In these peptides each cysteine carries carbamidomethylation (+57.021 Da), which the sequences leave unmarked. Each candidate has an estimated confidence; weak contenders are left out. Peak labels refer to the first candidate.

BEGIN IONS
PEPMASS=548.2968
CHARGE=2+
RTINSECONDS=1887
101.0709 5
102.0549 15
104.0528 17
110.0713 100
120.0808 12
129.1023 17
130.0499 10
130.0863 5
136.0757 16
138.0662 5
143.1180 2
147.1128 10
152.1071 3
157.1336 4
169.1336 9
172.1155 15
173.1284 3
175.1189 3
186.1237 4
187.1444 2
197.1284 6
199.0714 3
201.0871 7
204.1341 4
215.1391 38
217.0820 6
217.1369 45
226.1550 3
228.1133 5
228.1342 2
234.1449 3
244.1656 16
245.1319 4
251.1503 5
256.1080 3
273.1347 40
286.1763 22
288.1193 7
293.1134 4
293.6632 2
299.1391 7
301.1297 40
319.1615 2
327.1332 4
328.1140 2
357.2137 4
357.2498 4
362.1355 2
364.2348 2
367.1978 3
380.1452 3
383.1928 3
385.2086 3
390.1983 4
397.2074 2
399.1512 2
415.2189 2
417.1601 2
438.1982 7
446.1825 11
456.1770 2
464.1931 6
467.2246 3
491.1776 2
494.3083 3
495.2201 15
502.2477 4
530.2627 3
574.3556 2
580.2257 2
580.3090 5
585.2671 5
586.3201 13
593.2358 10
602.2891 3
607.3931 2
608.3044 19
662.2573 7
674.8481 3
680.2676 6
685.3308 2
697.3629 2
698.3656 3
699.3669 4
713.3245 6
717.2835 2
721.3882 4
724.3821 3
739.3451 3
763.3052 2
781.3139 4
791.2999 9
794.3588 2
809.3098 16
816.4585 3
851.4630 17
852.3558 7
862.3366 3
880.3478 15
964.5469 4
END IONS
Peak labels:
m/z 147.1128: y(1) +K
m/z 244.1656: y(2) +P
m/z 357.2498: y(3) +L
m/z 494.3083: y(4) +H
m/z 607.3931: y(5) +L
m/z 851.4630: y(7) +DE
m/z 964.5469: y(8) +I
m/z 245.1319: b(2) +MI
m/z 602.2891: b(5) +DEL
m/z 739.3451: b(6) +H
m/z 129.1023: y(1)-H2O
m/z 130.0863: y(1)-NH3
m/z 226.1550: y(2)-H2O
m/z 217.1369: a(2)
m/z 364.2348: internal-LHL
m/z 495.2201: internal-DELH
m/z 102.0549: imm(E)
m/z 104.0528: imm(M)
m/z 110.0713: imm(H)
Matches:
- MIDELHLPK [99%]
PTMs: none
Formula: C49H82N12O14S
Precursor mass error: -0.3 ppm
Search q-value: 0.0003
From protein: Serine protease inhibitor A3N (Serpina3n, Q91WP6)
Protein's organism: Mus musculus
Precursor neutral mass: 1094.579 Da

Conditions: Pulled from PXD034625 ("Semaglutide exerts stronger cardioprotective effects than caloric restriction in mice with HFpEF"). The origin of the sample is Mus musculus. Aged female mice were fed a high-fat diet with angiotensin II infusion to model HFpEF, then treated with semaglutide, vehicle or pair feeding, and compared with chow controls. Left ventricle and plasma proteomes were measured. Sample conditions: material: blood plasma. Peptides were generated by digestion with trypsin. Fragment ions were generated by HCD.